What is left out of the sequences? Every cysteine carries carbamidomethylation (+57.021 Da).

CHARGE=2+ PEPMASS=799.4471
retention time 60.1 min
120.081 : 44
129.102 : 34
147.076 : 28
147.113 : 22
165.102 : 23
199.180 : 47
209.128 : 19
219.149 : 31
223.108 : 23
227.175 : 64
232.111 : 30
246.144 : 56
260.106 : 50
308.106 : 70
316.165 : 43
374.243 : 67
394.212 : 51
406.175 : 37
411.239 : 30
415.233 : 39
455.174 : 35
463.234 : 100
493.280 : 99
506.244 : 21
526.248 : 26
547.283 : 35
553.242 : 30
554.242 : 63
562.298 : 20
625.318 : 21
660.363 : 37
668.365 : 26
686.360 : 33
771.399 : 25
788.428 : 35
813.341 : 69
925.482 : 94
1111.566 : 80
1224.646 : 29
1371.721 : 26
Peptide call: LIFLWHQLGGSAQK
Certainty: confident, 99%
Chemical formula: C76H116N20O18 | Precursor mass error: +1.3 ppm | Protein match: feruloyl esterase (SMACR_04544, A0A8S8ZPB0) | Residues: 71-84 | Organism: Sordaria macrospora
Fragment matches: 925.482 = y9 | 1111.566 = y10 | 374.243 = b3 | 227.175 = b2 | 199.180 = a2 | 120.081 = imm(F) | 415.233 = y4-H2O | 660.363 = y7 | 788.428 = y8 | 547.283 = y6 | 129.102 = y1-H2O | 686.360 = y12++ | 1224.646 = y11 | 1371.721 = y12 | 771.399 = y8-NH3 | 147.113 = y1

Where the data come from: The analysed material came from Sordaria macrospora. Conditions of this sample: strain: R19027 (wild type); genotype: wild type; genome: PRJNA391581; material: mycelium; time: 7 days; medium: BMM liquid medium; method: trypsin digestion, pH 8. Enzyme: trypsin.